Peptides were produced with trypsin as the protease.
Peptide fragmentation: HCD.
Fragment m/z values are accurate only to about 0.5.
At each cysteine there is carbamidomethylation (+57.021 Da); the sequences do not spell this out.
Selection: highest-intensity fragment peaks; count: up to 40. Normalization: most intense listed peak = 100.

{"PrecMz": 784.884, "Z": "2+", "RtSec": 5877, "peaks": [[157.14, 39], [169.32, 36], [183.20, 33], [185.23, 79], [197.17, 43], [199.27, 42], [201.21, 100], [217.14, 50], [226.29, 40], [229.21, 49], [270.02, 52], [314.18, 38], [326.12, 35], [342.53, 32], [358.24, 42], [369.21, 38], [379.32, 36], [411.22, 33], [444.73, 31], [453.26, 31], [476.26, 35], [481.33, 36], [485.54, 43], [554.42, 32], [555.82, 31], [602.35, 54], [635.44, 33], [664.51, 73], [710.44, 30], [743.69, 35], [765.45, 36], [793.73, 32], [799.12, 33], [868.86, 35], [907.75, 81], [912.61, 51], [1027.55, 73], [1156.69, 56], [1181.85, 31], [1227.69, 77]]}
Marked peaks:
a(2): 201.21
b(2): 229.21
a(3): 314.18
y(5): 664.51
y(6): 765.45
y(7): 912.61
y(8): 1027.55
y(9): 1156.69
y(10): 1227.69
Sequence: DIIAEDFTFENVR (99%)
Modified residues: none
Molecular formula: C70H105N17O24
Monoisotopic mass: 1567.7518 Da
Explained intensity: 31%
Cleavages seen: 7 of 12
Source protein: Phospho-sugar mutase, putative (DR_A0047, Q9RZA7)